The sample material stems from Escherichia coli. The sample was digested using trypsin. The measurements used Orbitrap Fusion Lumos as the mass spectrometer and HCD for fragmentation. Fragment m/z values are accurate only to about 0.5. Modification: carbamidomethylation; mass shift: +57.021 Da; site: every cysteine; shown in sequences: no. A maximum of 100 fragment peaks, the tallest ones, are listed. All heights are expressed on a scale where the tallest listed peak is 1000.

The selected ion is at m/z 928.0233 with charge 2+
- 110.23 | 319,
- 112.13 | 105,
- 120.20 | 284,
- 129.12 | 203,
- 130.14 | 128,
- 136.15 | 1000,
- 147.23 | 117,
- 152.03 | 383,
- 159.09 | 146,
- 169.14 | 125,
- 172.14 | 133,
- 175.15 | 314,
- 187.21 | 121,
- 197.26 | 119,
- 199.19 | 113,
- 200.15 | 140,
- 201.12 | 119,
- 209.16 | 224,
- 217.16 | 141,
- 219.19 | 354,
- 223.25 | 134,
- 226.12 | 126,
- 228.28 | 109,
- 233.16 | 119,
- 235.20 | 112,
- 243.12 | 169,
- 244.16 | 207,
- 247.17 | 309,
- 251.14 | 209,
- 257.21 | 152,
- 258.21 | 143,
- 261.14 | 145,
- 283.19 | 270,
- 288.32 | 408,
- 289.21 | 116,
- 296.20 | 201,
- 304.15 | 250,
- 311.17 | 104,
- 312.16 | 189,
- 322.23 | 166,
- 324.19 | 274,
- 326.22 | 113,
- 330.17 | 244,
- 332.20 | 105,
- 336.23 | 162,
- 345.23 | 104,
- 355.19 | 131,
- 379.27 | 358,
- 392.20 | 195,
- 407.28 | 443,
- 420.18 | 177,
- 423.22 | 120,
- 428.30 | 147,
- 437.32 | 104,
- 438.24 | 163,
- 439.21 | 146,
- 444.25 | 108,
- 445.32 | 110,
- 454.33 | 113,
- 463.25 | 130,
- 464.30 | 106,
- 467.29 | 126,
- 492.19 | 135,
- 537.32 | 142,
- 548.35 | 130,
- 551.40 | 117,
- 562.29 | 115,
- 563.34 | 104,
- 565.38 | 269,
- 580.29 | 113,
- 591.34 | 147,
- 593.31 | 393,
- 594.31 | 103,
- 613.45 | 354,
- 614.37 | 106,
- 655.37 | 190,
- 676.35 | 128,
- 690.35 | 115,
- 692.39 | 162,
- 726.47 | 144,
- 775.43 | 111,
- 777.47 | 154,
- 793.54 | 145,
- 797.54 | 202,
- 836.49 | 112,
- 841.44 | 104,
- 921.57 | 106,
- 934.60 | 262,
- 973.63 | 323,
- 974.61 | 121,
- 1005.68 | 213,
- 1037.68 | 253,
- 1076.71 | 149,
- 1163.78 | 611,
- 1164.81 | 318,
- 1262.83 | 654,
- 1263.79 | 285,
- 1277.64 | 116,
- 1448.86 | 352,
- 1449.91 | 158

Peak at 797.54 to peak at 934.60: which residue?
The interval measures 137.06 and matches histidine (H), residue mass 137.06.

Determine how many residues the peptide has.
The peptide is 17 residues long.

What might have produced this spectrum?
GVIHWVSAAHALPVEIR
Certainty: 99%

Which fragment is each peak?
immonium H	110.23
a2	129.12
immonium W	159.09
y1	175.15
y2	288.32
a4	379.27
b4	407.28
a5	565.38
b5	593.31
b5+i	594.31
y5	613.45
y5+i	614.37
b6	692.39
y6	726.47
y14^2	793.54
y7	797.54
b9	921.57
y8	934.60
y9	1005.68
y10	1076.71
y11	1163.78
y11+i	1164.81
y12	1262.83
y12+i	1263.79
y13	1448.86
y13+i	1449.91

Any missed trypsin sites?
Zero missed sites.

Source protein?
Glutamine--tRNA ligase (glnS, Q8X9H8), residues 455 to 471.

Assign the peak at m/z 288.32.
m/z 288.32: y2, the last 2 residues (IR), charge 1+.

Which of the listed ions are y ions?
y1, y2, y5, y6, y7, y8, y9, y10, y11, y12, y13 and y14.